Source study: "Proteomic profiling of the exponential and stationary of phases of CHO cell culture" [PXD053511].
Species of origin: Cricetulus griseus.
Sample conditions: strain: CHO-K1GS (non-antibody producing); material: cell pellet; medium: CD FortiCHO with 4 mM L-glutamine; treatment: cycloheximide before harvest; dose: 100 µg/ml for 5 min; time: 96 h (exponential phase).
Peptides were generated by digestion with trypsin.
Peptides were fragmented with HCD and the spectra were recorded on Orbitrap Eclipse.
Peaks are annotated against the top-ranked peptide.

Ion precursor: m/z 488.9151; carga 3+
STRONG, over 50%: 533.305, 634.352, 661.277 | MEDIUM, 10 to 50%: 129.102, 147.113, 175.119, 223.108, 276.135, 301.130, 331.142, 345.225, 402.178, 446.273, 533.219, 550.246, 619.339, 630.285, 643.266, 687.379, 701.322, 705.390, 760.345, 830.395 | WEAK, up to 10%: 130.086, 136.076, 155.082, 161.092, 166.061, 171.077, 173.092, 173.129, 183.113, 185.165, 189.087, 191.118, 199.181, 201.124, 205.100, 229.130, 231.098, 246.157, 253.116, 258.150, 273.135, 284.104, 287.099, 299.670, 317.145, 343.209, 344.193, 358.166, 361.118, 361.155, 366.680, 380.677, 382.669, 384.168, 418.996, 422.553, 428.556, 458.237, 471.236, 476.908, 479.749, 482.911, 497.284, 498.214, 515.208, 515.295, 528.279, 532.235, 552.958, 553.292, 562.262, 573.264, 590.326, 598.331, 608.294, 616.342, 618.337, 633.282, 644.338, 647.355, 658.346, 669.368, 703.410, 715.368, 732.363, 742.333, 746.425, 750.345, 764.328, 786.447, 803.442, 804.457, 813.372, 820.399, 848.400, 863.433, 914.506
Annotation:
ion	m/z
y1	175.12
y2	246.16
y3	345.23
y4	446.27
y5	533.31
y6	634.35
y7	705.39
y8	804.46
b2	301.13
b3	402.18
b4	533.22
b5	661.28
b5²⁺	331.14
b6	760.35
b6²⁺	380.68
y2-NH3	229.13
y5-H2O	515.30
y5-H2O²⁺	258.15
y6-H2O	616.34
y7-H2O	687.38
y7-H2O²⁺	344.19
y8-H2O	786.45
y9-H2O	914.51
b3-H2O	384.17
b4-H2O	515.21
b5-H2O	643.27
b6-H2O	742.33
b7-H2O	813.37
a2	273.14
a5	633.28
parent-H2O³⁺	482.91
int. AT-H2O	155.08
int. TS-CO	161.09
int. TS-H2O	171.08
int. AT	173.09
int. TV-CO	173.13
int. TV-H2O	183.11
int. TS	189.09
int. TV	201.12
int. TMQ	361.16
int. HTMQ	498.21
Y immonium	136.08
Matches:
  YHTMQVATSTVAR (almost certain)
Molecular formula: C62H101N19O20S
Explained intensity: 60%
Precursor neutral mass: 1463.723 Da